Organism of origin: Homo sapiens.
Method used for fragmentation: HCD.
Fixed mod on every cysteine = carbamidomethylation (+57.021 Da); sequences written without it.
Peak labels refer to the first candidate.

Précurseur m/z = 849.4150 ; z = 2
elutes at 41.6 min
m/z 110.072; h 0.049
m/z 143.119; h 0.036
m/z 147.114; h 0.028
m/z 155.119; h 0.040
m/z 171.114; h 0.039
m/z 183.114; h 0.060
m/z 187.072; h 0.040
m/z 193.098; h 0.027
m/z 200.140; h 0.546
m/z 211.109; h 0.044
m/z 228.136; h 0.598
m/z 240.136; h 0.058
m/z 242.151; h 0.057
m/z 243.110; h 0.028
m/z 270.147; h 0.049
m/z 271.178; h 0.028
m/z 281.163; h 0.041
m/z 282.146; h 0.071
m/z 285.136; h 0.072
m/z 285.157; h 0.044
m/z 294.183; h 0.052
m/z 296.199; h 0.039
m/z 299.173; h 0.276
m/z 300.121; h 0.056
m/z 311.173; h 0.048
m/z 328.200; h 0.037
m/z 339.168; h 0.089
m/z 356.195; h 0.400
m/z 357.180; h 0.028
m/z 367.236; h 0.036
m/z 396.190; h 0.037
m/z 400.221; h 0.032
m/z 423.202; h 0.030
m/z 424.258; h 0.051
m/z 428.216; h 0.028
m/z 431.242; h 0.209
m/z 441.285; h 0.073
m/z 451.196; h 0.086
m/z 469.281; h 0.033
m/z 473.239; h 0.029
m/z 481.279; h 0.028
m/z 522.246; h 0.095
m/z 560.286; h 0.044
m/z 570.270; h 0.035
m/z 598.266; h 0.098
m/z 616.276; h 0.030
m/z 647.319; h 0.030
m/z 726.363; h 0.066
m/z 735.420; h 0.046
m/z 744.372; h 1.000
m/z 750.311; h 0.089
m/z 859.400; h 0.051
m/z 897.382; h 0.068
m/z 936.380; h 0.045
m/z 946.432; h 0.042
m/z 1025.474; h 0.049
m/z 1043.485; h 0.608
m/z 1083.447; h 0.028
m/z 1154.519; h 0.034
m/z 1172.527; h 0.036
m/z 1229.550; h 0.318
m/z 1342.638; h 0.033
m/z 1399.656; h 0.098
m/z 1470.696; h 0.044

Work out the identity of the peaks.
147.114 [y1] | 294.183 [y2] | 431.242 [y3] | 560.286 [y4] | 647.319 [y5] | 744.372 [y6] | 859.400 [y7] | 946.432 [y8] | 1043.485 [y9] | 522.246 [y9 2+] | 1172.527 [y10] | 1229.550 [y11] | 1342.638 [y12] | 1399.656 [y13] | 1470.696 [y14] | 228.136 [b2] | 299.173 [b3] | 356.195 [b4] | 469.281 [b5] | 726.363 [y6-H2O] | 1025.474 [y9-H2O] | 1154.519 [y10-H2O] | 211.109 [b2-NH3] | 281.163 [b3-H2O] | 282.146 [b3-NH3] | 339.168 [b4-NH3] | 200.140 [a2] | 271.178 [a3] | 328.200 [a4] | 441.285 [a5] | 143.119 [int. GI-CO] | 171.114 [int. GI] | 187.072 [int. GE] | 242.151 [int. LAG] | 285.136 [int. HF] | 300.121 [int. PSD] | 357.180 [int. GIGE] | 451.196 [int. PSEH] | 598.266 [int. PSEHF] | 110.072 [Imm-H]

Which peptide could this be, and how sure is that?
NLAGIGEPSDPSEHFK
Assignment confidence: 0.99

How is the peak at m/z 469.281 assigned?
The ion b5 gives the peak at m/z 469.281; it corresponds to the first 5 residues (NLAGI), charge 1+.

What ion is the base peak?
At m/z 744.372 the ion is y6, which denotes the last 6 residues (PSEHFK), charge 1+.

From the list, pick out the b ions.
b2, b3, b4 and b5.

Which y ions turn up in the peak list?
y1, y2, y3, y4, y5, y6, y7, y8, y9, y10, y11, y12, y13 and y14.